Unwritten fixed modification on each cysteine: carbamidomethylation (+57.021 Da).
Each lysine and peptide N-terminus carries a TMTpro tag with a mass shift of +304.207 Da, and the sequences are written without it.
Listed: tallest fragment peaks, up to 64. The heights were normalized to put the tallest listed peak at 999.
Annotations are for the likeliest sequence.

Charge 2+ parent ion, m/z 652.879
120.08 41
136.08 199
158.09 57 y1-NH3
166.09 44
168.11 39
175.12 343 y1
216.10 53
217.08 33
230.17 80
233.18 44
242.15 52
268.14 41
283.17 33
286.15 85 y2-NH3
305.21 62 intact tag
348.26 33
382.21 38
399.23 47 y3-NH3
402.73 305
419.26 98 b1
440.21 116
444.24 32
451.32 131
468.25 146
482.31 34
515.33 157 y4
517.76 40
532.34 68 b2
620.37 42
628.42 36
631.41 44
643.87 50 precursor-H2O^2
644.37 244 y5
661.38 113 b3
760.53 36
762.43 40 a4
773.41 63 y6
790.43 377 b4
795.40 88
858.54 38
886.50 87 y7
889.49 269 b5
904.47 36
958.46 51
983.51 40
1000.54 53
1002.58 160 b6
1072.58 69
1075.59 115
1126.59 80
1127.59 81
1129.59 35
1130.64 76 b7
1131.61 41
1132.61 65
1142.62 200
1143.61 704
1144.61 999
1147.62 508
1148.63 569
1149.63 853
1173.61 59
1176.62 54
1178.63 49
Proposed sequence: NIEEVLQR
Reliability: confident, 99%
Alternatives: none
Modified residues: only the fixed ones
Theoretical neutral mass: 1303.7421 Da
Bond coverage: 7 of 7
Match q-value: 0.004
Taxon: Mus musculus
Peptide ends: one end was not made by the enzyme
Stretches of unproven order: none

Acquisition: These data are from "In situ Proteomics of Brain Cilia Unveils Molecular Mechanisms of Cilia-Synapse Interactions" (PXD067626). Biological source: Mus musculus. Experimental condition: extract: streptavidin-enriched biotinylated proteins; fraction: fraction 4. Enzymatic digestion was performed using trypsin. Fragmentation was done with HCD.